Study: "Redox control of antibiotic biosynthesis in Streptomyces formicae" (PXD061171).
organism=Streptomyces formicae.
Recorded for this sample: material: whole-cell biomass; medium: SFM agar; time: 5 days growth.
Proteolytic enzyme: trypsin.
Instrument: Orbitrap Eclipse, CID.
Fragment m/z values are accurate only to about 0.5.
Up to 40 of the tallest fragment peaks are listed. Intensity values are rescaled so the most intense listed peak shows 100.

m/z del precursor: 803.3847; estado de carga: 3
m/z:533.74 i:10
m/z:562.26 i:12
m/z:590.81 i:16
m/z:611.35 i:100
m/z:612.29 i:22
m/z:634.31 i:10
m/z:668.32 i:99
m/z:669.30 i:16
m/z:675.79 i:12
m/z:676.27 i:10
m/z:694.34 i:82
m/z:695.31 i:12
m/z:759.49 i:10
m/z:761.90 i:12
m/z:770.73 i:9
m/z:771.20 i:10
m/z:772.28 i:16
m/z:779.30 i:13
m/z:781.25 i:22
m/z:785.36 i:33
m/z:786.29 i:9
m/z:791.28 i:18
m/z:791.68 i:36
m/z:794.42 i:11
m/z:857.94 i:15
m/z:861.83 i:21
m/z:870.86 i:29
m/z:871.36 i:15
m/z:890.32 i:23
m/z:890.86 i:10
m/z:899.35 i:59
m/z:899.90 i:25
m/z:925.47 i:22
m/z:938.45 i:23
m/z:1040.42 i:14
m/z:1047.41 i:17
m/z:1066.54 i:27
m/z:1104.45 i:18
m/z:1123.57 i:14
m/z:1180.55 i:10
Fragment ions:
611.35,y6
668.32,y7
925.47,y10
1040.42,y11
857.94,y19^2
694.34,b5
938.45,b7
1066.54,b9
1123.57,b10
1180.55,b11
870.86,b17^2
899.35,b18^2
675.79,b13-H2O^2
761.90,b15-H2O^2
562.26,y12-H2O^2 or b10^2
634.31,b12^2 or y14-H2O^2
612.29,y6 M+1
669.30,y7 M+1
695.31,b5 M+1
Rank 1: [+304.2071]-SSSGAPFGAGGSTDGAEGPPNGAR, 90%
Modified residues: a TMTpro tag on the N-terminus
Monoisotopic mass: 2407.1325 Da
Backbone bonds with an ion: 9 of 23
Protein match: Putative membrane protein (KY5_3025c, A0A291Q993)
Species: Streptomyces formicae
Measured neutral mass: 2407.132 Da
Order not fixed by the main ion series: S1-A5, P6-F7, G8-A9, S12-T13, G15-E17, P19-R24